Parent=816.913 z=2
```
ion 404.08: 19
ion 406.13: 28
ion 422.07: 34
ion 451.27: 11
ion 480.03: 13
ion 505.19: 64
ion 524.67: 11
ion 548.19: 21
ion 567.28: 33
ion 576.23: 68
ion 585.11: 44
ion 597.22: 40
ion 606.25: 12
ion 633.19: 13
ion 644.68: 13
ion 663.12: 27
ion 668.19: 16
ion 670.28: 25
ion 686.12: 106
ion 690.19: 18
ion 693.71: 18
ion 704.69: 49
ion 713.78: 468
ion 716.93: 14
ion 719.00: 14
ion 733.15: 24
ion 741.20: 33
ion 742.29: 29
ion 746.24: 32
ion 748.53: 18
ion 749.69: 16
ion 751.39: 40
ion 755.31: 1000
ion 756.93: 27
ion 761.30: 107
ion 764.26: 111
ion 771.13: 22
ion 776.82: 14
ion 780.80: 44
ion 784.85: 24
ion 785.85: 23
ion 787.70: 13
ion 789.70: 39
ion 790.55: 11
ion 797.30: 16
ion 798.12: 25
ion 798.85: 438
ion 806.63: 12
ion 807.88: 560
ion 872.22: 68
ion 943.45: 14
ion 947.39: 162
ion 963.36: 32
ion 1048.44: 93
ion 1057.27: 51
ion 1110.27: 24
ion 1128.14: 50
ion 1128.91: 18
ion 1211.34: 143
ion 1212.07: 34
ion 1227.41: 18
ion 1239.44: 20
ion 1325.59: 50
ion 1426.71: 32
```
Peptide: [TMTpro]-TVAGGAWTYNTTS
Assignment confidence: 99%
Theoretical neutral mass: 1631.8116 Da
Protein's organism: Homo sapiens
Peak labels: b1 = 406.13 | y4 = 422.07 | b2 = 505.19 | a3 = 548.19 | b3 = 576.23 | y5 = 585.11 | y6 = 686.12 | b6 = 761.30 | precursor-H2O 2+ = 807.88 | y7 = 872.22 | b7 = 947.39 | b8 = 1048.44 | y10 = 1057.27 | y11-H2O = 1110.27 | b9 = 1211.34 | b10 = 1325.59 | b11 = 1426.71

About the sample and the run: Species sampled: Homo sapiens. Sample details: strain: THP-1; material: cells, anti-FLAG immunoprecipitate; treatment: anti-FLAG pull-down; mixed bait: parental, FLAG-KANSL2, FLAG-KANSL3, FLAG-KAT8. For digestion, trypsin was used. The instrument was Orbitrap Fusion Lumos, and the fragmentation method was CID. MS2 resolution: low (0.5 m/z tolerance).